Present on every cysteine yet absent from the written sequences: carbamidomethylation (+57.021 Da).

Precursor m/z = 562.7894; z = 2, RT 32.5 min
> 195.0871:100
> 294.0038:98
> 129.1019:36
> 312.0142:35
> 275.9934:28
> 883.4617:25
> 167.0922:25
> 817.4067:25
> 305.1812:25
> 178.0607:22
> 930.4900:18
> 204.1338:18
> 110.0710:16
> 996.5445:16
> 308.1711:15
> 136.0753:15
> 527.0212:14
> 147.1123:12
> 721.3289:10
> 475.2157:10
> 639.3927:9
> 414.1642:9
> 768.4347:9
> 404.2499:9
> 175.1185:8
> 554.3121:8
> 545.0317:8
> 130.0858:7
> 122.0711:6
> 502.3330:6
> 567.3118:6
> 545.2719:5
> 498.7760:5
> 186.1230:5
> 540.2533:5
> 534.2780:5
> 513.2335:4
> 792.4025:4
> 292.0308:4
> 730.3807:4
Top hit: GHISYYVTGK, confident
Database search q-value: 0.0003 | Order taken from the database: none
Ions assigned:
147.1123 → y1 +K
204.1338 → y2 +G
305.1812 → y3 +T
404.2499 → y4 +V
567.3118 → y5 +Y
730.3807 → y6 +Y
817.4067 → y7 +S
930.4900 → y8 +I
534.2780 → y9^2 +H
195.0871 → b2 +GH
308.1711 → b3 +I
721.3289 → b6 +SYY
129.1019 → y1-H2O
130.0858 → y1-NH3
186.1230 → y2-H2O
540.2533 → b5-H2O
167.0922 → a2
414.1642 → internal SYY
513.2335 → internal SYYV
110.0710 → imm. H
136.0753 → imm. Y

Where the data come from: The sample: organism: Brassica napus; material: rapeseed protein isolate; extract: alkaline extraction, acid precipitation, soluble at pH 7.2, ultrafiltration 3 kDa. The sample was digested using trypsin. Run on Orbitrap Exploris 480, fragmented with HCD.